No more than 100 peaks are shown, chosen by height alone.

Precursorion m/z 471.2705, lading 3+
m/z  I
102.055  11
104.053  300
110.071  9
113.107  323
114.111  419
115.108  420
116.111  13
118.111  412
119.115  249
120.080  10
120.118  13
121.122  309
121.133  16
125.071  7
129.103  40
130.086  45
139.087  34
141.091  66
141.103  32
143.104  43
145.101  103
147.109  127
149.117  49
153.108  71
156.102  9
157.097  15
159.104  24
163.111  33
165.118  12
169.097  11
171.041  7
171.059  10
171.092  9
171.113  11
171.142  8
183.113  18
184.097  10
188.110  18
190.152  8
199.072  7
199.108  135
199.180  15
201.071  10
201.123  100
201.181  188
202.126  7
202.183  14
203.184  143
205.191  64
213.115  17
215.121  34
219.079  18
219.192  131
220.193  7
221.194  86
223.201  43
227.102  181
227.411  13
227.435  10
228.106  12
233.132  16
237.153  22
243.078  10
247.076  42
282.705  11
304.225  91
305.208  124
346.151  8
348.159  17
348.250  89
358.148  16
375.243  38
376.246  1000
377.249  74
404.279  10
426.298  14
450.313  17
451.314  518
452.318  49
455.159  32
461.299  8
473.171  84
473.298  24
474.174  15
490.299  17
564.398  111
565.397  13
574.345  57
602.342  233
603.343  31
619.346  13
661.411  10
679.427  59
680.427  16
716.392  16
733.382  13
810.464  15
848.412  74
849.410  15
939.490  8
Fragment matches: 102.055: Imm-E; 104.053: Imm-M; 113.107: tag reporter; 114.111: tag reporter; 115.108: tag reporter; 116.111: tag reporter; 118.111: tag reporter; 119.115: tag reporter; 120.118: tag reporter; 121.122: tag reporter; 199.108: internal PE-CO; 227.102: internal PE; 228.106: internal PE isotope; 282.705: y2++; 348.250: a1; 376.246: b1; 377.249: b1 isotope; 451.314: y1; 452.318: y1 isotope; 473.171: internal PEMD; 473.298: b2; 474.174: internal PEMD isotope; 564.398: y2; 565.397: y2 isotope; 574.345: a3; 602.342: b3; 603.343: b3 isotope; 661.411: y3-H2O; 679.427: y3; 680.427: y3 isotope; 733.382: b4; 810.464: y4; 848.412: b5; 849.410: b5 isotope; 939.490: y5
Best hit: [iTRAQ8plex]-APEMDIK[iTRAQ8plex] (prob. 99%)
Mods: an iTRAQ 8-plex tag on the N-terminus and an iTRAQ 8-plex tag on K7
Monoisotopic mass: 1410.8002 Da
Explained intensity: 70%
Bond coverage: 6 of 6
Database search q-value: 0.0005
Precursor neutral mass: 1410.790 Da
Residues the ladder does not order: none

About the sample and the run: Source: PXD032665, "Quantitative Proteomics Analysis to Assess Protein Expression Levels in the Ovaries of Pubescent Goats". Organism: Capra hircus. Experimental condition: strain: Anhui white goat; material: ovary; itraq mix: prepubertal and pubertal ovaries. Peptides were generated by digestion with trypsin. The instrument used was Q Exactive HF.